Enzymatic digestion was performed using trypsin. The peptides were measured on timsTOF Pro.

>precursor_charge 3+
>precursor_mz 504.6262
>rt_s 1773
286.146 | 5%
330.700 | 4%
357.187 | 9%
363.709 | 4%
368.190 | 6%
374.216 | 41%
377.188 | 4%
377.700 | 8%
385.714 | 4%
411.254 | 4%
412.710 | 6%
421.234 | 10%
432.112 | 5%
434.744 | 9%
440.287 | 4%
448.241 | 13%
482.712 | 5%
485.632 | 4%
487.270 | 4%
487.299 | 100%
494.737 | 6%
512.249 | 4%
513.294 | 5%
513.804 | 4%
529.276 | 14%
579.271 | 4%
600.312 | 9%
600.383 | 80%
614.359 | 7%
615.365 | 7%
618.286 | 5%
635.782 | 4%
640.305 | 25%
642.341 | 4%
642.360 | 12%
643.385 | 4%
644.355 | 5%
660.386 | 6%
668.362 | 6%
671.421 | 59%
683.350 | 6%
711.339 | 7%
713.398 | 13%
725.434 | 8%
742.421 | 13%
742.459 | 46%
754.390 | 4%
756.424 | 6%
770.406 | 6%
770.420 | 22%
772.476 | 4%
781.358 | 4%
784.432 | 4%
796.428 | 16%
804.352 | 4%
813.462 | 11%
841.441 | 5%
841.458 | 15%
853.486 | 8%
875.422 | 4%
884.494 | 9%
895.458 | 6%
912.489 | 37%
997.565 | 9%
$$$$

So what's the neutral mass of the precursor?
With 1.00728 as the proton mass, (m/z − 1.00728) × 3 = 1510.857 Da.

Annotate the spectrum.
487.299 y4
600.383 y5
671.421 y6
742.459 y7
374.216 y3
912.489 b8
770.420 b6
841.458 b7
529.276 b4
448.241 b8-17^2
742.421 a6
642.360 b5
813.462 a7
421.234 b7^2
884.494 a8
357.187 y3-17
725.434 y7-17
853.486 y8-17
895.458 b8-17
660.386 b12-18^2
513.294 b9^2
512.249 b4-17
385.714 b6^2

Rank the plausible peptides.
1. KRDELQAAILAQR 99%